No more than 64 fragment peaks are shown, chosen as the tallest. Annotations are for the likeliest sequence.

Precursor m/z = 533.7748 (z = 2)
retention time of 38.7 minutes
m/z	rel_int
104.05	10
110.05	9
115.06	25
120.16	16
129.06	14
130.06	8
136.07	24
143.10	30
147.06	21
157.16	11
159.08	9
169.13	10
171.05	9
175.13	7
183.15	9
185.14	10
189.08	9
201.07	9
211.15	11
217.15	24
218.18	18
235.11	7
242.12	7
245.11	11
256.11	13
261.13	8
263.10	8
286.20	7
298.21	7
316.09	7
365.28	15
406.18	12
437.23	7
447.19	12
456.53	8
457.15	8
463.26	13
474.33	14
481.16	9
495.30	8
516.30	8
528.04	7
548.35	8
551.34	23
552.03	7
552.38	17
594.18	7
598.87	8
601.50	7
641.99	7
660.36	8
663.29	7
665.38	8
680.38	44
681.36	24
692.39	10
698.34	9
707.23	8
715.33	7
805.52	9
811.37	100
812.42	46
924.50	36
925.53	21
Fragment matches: 104.05 [immonium M] | 115.06 [a2] | 120.16 [immonium F] | 129.06 [y1-H2O] | 143.10 [b2] | 147.06 [y1] | 159.08 [immonium W] | 218.18 [y2] | 256.11 [b3] | 365.28 [y3] | 406.18 [y6++] | 516.30 [b5] | 551.34 [y4] | 663.29 [y5-NH3] | 680.38 [y5] | 681.36 [y5 isotope] | 811.37 [y6] | 812.42 [y6 isotope] | 924.50 [y7] | 925.53 [y7 isotope]
Proposed sequence: AAIMEWFAK 99%
PTMs: none
Calculated monoisotopic mass: 1065.5317 Da
Bond coverage: 7 of 8
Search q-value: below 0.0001
Protein match: AAA ATPase central domain protein (Nmar_0270, A9A338)

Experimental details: Species of origin: Nitrosopumilus maritimus SCM1. Sample details: strain: SCM1; material: whole cells; medium: trace metal clean medium with 1 mM ammonia. Enzyme used for proteolysis: trypsin. Data were collected on Orbitrap Fusion. Low-resolution MS/MS; allow 0.5 m/z on fragment masses.